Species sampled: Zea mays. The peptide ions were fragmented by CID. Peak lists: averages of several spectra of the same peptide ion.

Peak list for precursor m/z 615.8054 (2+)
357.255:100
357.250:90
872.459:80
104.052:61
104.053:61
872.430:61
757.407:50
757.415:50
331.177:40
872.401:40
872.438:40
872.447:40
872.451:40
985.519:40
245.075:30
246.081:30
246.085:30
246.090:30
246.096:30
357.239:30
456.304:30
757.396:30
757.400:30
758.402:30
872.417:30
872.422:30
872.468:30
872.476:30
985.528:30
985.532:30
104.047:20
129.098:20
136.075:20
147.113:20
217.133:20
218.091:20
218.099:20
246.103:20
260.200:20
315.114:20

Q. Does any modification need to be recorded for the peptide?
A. Modifications to report: none.

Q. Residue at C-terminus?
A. The residue is lysine (K).

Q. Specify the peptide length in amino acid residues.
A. Residue count: 12.

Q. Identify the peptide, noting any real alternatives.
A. GGMLDGEDVPLK, probability 0.99

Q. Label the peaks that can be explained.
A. 104.053 M immonium | 129.098 y1-H2O | 147.113 y1 | 218.099 a3 | 246.090 b3 | 260.200 y2 | 357.250 y3 | 757.407 y7 | 758.402 y7 isotope | 872.438 y8 | 985.519 y9

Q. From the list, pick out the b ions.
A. b3.

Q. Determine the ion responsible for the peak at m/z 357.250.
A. It is y3 at m/z 357.250: the last 3 residues (PLK), charge 1+.

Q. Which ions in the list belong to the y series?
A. y1, y2, y3, y7, y8 and y9.